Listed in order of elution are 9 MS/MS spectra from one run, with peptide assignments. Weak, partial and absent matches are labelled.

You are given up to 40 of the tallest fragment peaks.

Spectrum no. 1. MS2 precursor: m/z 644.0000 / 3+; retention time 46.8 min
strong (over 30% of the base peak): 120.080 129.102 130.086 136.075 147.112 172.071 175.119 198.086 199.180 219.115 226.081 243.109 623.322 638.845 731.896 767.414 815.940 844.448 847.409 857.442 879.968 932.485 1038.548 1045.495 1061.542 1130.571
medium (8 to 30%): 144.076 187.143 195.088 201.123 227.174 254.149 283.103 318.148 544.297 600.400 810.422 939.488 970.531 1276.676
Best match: [+43.0058]-QAGPASVPLRTEEEFKK
Confidence in the match: very likely
Monoisotopic mass: 1928.9956 Da
Backbone bonds with an ion: 7 of 16
Protein: Protein disulfide-isomerase A3 (PDIA3, P30101)
Measured neutral mass: 1928.978 Da
Residues the ladder does not order: S6-V7, P8-K16
Assigned peaks: 120.08 -> imm(F); 129.10 -> y1-H2O+; 130.09 -> y1-NH3+; 144.08 -> a1+; 147.11 -> y1+; 172.07 -> b1+; 226.08 -> b2-NH3+; 243.11 -> b2+; 283.10 -> b3-NH3+; 544.30 -> y14+++; 638.85 -> y10++; 731.90 -> y12++; 767.41 -> y13++; 815.94 -> y14++; 844.45 -> y15++; 879.97 -> y16++; 1276.68 -> y10+

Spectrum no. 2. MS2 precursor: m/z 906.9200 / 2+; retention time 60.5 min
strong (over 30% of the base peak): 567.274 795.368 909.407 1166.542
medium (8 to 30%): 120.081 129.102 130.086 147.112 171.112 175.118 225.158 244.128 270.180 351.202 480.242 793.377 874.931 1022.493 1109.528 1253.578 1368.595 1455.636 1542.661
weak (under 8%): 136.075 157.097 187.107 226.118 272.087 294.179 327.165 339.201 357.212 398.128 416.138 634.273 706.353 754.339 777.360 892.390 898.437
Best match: IGVSSDSGSINPMSEGFK as its M+1 isotope
Confidence in the match: very likely
Monoisotopic mass: 1810.8407 Da
Backbone bonds with an ion: 15 of 17
Protein: Nuclear pore complex protein Nup153 (NUP153, P49790)
Measured neutral mass: 1811.825 Da (M+1 peak)
Residues the ladder does not order: I1-G2, P12-M13
Assigned peaks: 120.08 -> imm(F); 129.10 -> y1-H2O+; 130.09 -> y1-NH3+; 147.11 -> y1+; 157.10 -> int GV; 171.11 -> b2+; 187.11 -> int VS; 226.12 -> int GVS-H2O; 244.13 -> int GVS; 270.18 -> b3+; 294.18 -> y2+; 339.20 -> b4-H2O+; 351.20 -> y3+; 357.21 -> b4+; 480.24 -> y4+; 567.27 -> y5+; 777.36 -> y7-H2O+; 795.37 -> y7+; 892.39 -> y8-NH3+; 909.41 -> y8+; 1022.49 -> y9+; 1109.53 -> y10+; 1166.54 -> y11+; 1253.58 -> y12+; 1368.60 -> y13+; 1455.64 -> y14+; 1542.66 -> y15+

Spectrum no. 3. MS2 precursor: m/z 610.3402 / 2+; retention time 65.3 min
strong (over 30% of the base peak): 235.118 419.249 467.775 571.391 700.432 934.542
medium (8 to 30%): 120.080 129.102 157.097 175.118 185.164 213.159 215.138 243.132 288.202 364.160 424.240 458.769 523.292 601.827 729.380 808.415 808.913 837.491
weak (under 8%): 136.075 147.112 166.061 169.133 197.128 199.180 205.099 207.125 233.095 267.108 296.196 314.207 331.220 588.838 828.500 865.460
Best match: [+43.0058]-LEPHEGLLLR
Confidence in the match: near certain
Monoisotopic mass: 1218.6721 Da
Backbone bonds with an ion: 7 of 9
Protein: Amino acid transporter heavy chain SLC3A2 (SLC3A2, P08195)
Measured neutral mass: 1218.666 Da
Residues the ladder does not order: G6-L8
Assigned peaks: 129.10 -> a1+; 157.10 -> b1+; 175.12 -> y1+; 207.13 -> int PH-CO; 235.12 -> int PH; 267.11 -> int HE; 288.20 -> y2+; 364.16 -> int EPH; 419.25 -> y7++; 458.77 -> y8-H2O++; 467.78 -> y8++; 571.39 -> y5+; 601.83 -> prec-NH3++; 700.43 -> y6+; 837.49 -> y7+; 934.54 -> y8+

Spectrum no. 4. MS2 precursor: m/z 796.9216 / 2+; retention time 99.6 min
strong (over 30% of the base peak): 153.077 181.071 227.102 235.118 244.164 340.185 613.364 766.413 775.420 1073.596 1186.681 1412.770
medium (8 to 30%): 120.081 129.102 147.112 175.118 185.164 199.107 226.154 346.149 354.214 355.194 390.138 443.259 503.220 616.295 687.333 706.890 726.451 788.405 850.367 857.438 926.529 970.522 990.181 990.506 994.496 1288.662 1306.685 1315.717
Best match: [+43.0058]-HPELFEALGIAQPK
Confidence in the match: near certain
Monoisotopic mass: 1591.8358 Da
Backbone bonds with an ion: 10 of 13
Protein: 26S proteasome regulatory subunit 8 (PSMC5, P62195)
Measured neutral mass: 1591.829 Da
Residues the ladder does not order: E6-A7, G9-I10, A11-Q12
Assigned peaks: 120.08 -> imm(F); 129.10 -> y1-H2O+; 147.11 -> y1+; 153.08 -> a1+; 181.07 -> b1+; 199.11 -> int PE-CO; 226.15 -> y2-H2O+; 227.10 -> int PE; 244.16 -> y2+; 340.19 -> int PEL; 354.21 -> y3-H2O+; 355.19 -> y3-NH3+; 443.26 -> y4+; 613.36 -> y6+; 616.30 -> int PELFE; 687.33 -> int PELFEA; 706.89 -> y13++; 726.45 -> y7+; 788.41 -> prec-NH3++; 926.53 -> y9+; 1073.60 -> y10+; 1186.68 -> y11+; 1315.72 -> y12+; 1412.77 -> y13+

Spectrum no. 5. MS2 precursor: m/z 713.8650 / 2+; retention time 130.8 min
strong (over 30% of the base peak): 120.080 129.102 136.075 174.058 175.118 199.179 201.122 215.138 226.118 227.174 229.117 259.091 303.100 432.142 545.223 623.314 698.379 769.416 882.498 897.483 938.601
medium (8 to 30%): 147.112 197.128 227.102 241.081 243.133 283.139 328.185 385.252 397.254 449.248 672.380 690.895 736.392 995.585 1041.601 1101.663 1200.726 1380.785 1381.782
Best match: [+43.0058]-MQEIIASVDHIK
Confidence in the match: near certain
Monoisotopic mass: 1425.7286 Da
Backbone bonds with an ion: 6 of 11
Protein: Cleavage and polyadenylation specificity factor subunit 4 (CPSF4, O95639)
Measured neutral mass: 1425.715 Da
Residues the ladder does not order: M1-E3, S7-D9, H10-I11
Assigned peaks: 129.10 -> y1-H2O+; 147.11 -> y1+; 397.25 -> y3+; 698.38 -> y6+; 769.42 -> y7+; 882.50 -> y8+; 995.59 -> y9+

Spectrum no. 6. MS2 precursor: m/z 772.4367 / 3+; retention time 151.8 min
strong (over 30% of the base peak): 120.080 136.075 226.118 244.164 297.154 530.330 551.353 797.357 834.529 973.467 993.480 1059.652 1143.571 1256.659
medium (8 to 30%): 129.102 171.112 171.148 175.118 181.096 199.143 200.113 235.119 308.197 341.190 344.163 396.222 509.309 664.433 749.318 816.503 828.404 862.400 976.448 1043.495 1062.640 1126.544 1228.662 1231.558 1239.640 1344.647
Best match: [+43.0058]-RPLEATFDLGIPQAVLPPLPK
Confidence in the match: very likely
Monoisotopic mass: 2314.3049 Da
Backbone bonds with an ion: 7 of 20
Protein: Muscleblind-like protein 1 (MBNL1, Q9NR56)
Measured neutral mass: 2314.288 Da
Residues the ladder does not order: P2-D8, L9-G10, P12-V15, P17-L19, P20-K21
Assigned peaks: 120.08 -> imm(F); 129.10 -> y1-H2O+; 171.11 -> int LG; 200.11 -> b1+; 226.12 -> int PQ; 244.16 -> y2+; 297.15 -> b5-NH3++; 308.20 -> int LPP; 396.22 -> int GIPQ; 509.31 -> int PQAVL; 530.33 -> y10++; 551.35 -> y5+; 664.43 -> y6+; 973.47 -> b8+; 1059.65 -> y10+; 1126.54 -> b10-NH3+; 1143.57 -> b10+; 1228.66 -> a11+; 1239.64 -> b11-NH3+; 1256.66 -> b11+

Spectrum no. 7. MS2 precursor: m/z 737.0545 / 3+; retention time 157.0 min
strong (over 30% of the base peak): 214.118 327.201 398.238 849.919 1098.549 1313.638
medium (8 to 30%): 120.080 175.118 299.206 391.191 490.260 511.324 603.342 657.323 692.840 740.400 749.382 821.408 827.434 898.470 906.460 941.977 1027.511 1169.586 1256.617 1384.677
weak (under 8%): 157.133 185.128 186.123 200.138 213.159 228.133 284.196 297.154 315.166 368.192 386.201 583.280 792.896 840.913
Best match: [+43.0058]-AVLALGGSLAGSAAEASHLVTDR
Confidence in the match: near certain
Monoisotopic mass: 2208.1499 Da
Backbone bonds with an ion: 20 of 22
Protein: Mediator of DNA damage checkpoint protein 1 (MDC1, Q14676)
Measured neutral mass: 2208.142 Da
Residues the ladder does not order: A1-V2, T21-D22
Assigned peaks: 157.13 -> int LA-CO; 175.12 -> y1+; 185.13 -> int LA; 186.12 -> a2+; 213.16 -> int VL; 214.12 -> b2+; 228.13 -> int LGG; 284.20 -> int VLA; 299.21 -> a3+; 315.17 -> int LGGS; 327.20 -> b3+; 391.19 -> y3+; 398.24 -> b4+; 490.26 -> y4+; 511.32 -> b5+; 603.34 -> y5+; 657.32 -> y13++; 692.84 -> y14++; 740.40 -> y6+; 749.38 -> y15++; 792.90 -> y16++; 821.41 -> y17++; 827.43 -> y7+; 840.91 -> y18-H2O++; 849.92 -> y18++; 898.47 -> y8+; 906.46 -> y19++; 941.98 -> y20++; 1027.51 -> y9+; 1098.55 -> y10+; 1169.59 -> y11+; 1256.62 -> y12+; 1313.64 -> y13+; 1384.68 -> y14+

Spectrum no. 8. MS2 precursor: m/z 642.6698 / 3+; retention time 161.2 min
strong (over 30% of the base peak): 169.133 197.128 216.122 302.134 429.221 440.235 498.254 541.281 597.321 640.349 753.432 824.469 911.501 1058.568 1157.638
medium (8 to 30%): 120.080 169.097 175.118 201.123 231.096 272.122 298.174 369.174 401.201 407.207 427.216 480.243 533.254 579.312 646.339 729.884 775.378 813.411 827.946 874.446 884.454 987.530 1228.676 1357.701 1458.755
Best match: [+43.0058]-DLPVTEAVFSALVTGHAR
Confidence in the match: near certain
Monoisotopic mass: 1925.0007 Da
Backbone bonds with an ion: 13 of 17
Protein: Leucine-rich PPR motif-containing protein, mitochondrial (LRPPRC, P42704)
Measured neutral mass: 1924.988 Da
Residues the ladder does not order: D1-L2, T5-E6, G15-A17
Assigned peaks: 120.08 -> imm(F); 169.13 -> int PV-CO; 175.12 -> y1+; 197.13 -> int PV; 201.12 -> int VT; 231.10 -> int TE; 272.12 -> b2+; 298.17 -> int PVT; 302.13 -> int TEA; 369.17 -> b3+; 401.20 -> int VTEA; 427.22 -> int PVTE; 440.24 -> y4+; 498.25 -> int PVTEA; 541.28 -> y5+; 597.32 -> int PVTEAV; 640.35 -> y6+; 729.88 -> y14++; 753.43 -> y7+; 824.47 -> y8+; 827.95 -> y16++; 911.50 -> y9+; 1058.57 -> y10+; 1157.64 -> y11+; 1228.68 -> y12+; 1458.76 -> y14+

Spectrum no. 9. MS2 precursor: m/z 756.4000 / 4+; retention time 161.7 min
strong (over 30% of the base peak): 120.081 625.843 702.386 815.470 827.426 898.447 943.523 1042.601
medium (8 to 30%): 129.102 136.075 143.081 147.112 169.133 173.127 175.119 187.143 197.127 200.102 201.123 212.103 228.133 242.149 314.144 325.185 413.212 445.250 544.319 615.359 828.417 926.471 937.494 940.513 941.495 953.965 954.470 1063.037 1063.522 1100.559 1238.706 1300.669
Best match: AQNVTLEAILQNATSDNPVVQLSAVQAAR as its M+1 isotope
Confidence in the match: toss-up
Also possible: AQNVTLEAILQNATSDN[+0.9840]PVVQLSAVQAAR [long shot]; AQNVTLEAILQN[+0.9840]ATSDNPVVQLSAVQAAR [long shot]; AQNVTLEAILQ[+0.9840]NATSDNPVVQLSAVQAAR [long shot]
Protein: Importin subunit alpha-4 (KPNA3, O00505)
Measured neutral mass: 3021.571 Da (M+1 peak)
Assigned peaks (best match): 143.08 -> int AA; 169.13 -> int PV-CO; 173.13 -> int VT-CO; 175.12 -> y1+; 197.13 -> int PV; 200.10 -> b2+; 201.12 -> int VT; 212.10 -> int NP; 228.13 -> int VQ; 242.15 -> int LQ; 314.14 -> b3+; 413.21 -> b4+; 445.25 -> y4+; 544.32 -> y5+; 615.36 -> y6+; 702.39 -> y7+; 815.47 -> y8+; 827.43 -> b8+; 940.51 -> b9+; 943.52 -> y9+; 1042.60 -> y10+; 1238.71 -> y12+

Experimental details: Source species: Homo sapiens. Sample details: run type: fraction series; strain: HEK293; material: cells; dose: 1 mg peptide; fraction: 02. Cleaved with trypsin. The fragmentation method was HCD.